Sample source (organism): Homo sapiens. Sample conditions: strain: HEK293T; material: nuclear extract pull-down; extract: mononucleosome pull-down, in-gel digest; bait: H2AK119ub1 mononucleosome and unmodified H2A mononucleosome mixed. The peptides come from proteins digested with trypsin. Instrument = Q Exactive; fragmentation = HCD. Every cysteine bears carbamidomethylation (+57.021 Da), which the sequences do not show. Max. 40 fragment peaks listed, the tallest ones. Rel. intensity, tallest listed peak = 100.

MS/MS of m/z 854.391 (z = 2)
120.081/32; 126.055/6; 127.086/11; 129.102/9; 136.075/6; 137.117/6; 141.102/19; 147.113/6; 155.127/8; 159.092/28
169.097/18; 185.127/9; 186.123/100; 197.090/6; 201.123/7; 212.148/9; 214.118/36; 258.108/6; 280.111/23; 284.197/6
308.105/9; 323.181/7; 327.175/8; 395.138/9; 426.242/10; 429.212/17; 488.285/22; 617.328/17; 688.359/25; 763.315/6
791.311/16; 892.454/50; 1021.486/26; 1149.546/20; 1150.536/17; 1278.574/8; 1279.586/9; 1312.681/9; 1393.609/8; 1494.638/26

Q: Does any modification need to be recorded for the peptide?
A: Yes, a heavy SILAC label on R15.

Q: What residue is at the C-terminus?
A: Arginine, i.e. R.

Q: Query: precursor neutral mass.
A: 1706.767 Da; that is (m/z − 1.00728) times 2.

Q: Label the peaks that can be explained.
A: 185.127 [y1]; 284.197 [y2]; 488.285 [y4]; 617.328 [y5]; 688.359 [y6]; 892.454 [y8]; 1021.486 [y9]; 1149.546 [y10]; 1278.574 [y11]; 1393.609 [y12]; 214.118 [b2]; 197.090 [b2-NH3]; 186.123 [a2]; 201.123 [internal-VT]; 258.108 [internal-EQ]; 120.081 [immonium F]; 1279.586 [y11+i]

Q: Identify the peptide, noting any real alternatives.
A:
- NVTDEQEGFAEGFVR[Label:13C(6)15N(4)] - 90%

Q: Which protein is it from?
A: Transcription factor Jun (JUN, P05412), residues 102 to 116.

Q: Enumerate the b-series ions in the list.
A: b2.

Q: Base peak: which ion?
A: Ion: a2. m/z: 186.123. Corresponds to the first 2 residues (NV), charge 1+, minus CO.